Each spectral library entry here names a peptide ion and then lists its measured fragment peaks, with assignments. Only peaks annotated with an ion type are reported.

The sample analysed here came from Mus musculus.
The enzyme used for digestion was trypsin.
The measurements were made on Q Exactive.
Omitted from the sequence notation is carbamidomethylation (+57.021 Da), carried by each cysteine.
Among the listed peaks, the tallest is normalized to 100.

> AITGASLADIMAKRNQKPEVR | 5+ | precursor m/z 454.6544
157.133: 100 a2
159.076: 43 internal TG
173.128: 45 internal SL-CO
175.118: 21 y1
185.128: 34 b2
187.072: 9 internal AD
200.139: 11 internal AK
201.123: 47 internal SL
216.098: 10 internal GAS
272.158: 12 internal ITG
274.186: 70 y2
300.155: 12 internal LAD
483.256: 14 b6-H2O
500.283: 50 y4
528.958: 17 y13+++
590.333: 15 y15+++
613.357: 64 y10++
670.366: 15 y11-NH3++
678.877: 79 y11++
735.422: 55 y12++
792.932: 40 y13++
819.939: 14 y14-NH3++
828.451: 81 y14++
870.477: 19 y7
Conf.: firm, 99%